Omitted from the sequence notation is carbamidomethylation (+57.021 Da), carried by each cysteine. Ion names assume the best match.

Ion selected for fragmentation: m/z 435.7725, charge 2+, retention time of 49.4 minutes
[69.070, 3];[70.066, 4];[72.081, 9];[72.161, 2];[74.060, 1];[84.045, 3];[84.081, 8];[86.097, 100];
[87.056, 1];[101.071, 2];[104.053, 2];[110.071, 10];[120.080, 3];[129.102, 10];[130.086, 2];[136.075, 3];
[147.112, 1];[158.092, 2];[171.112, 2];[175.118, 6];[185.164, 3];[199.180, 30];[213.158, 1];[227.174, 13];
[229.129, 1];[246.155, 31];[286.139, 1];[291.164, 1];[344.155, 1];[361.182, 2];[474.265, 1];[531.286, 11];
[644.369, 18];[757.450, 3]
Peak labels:
175.118 y1
246.155 y2
361.182 y3
474.265 y4
531.286 y5
644.369 y6
757.450 y7
227.174 b2
158.092 y1-17
229.129 y2-17
344.155 y3-17
199.180 a2
171.112 internal-LG
286.139 internal-GLD
86.097 imm(L/I)
Best candidate: ILLGLDAR
Confidence: 0.99
Modifications: none
Formula: C39H71N11O11
Calculated monoisotopic mass: 869.5335 Da
Error: -3.4 ppm
Matched intensity: 76%
Bond coverage: 7 of 7
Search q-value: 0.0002
Organism: Nitrospira moscoviensis
Residues the ladder does not order: none

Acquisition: Sample organism: Nitrospira moscoviensis. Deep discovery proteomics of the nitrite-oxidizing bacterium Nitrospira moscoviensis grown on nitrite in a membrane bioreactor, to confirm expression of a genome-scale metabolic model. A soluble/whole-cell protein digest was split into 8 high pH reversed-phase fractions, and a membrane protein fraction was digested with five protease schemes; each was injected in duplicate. The sample: run type: fraction series; strain: M-1; genome: NZ_CP011801.1; material: cells; medium: NOB mineral salts medium with nitrite; setting: membrane bioreactor, steady state; extract: soluble protein fraction, high pH reversed-phase fractionated; fraction: high pH fraction 6. Protease: trypsin. Source instrument: Q Exactive.